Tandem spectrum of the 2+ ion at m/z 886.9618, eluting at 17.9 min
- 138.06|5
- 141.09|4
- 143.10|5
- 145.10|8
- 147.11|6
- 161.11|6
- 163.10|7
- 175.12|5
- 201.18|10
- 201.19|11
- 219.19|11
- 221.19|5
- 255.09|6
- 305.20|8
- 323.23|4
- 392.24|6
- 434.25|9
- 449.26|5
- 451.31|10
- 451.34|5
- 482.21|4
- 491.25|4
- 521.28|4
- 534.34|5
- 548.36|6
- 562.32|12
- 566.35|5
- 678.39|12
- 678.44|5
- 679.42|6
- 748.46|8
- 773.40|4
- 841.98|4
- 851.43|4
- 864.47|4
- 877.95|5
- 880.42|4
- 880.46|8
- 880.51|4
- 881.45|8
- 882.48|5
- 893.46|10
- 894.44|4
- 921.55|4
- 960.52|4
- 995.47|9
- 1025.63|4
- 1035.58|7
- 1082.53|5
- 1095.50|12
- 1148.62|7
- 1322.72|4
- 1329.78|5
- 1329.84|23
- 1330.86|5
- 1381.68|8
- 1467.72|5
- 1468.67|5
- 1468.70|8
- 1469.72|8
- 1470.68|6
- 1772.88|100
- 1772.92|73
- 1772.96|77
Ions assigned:
175.12,y1
392.24,b1
449.26,b2
678.39,y6
877.95,parent-H2O^2
880.46,y8
893.46,b6
995.47,y9
1082.53,y10
1095.50,b8
1381.68,y13
1467.72,b12-H2O
1468.67,b12-NH3
Likeliest peptide: [iTRAQ8plex]-SGLESN[Deamidated]SDLGYGIR
Conf.: 0.55
Neutral mass: 1771.909 Da

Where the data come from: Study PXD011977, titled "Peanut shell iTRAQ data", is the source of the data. Biological source: Arachis hypogaea. Sample conditions: run type: fraction series; material: shell; extract: high-pH reversed-phase peptide fraction; itraq channels: mixed treatment conditions. Digestion of the proteins employed trypsin. The mass spectrometer used for acquisition was TripleTOF 5600.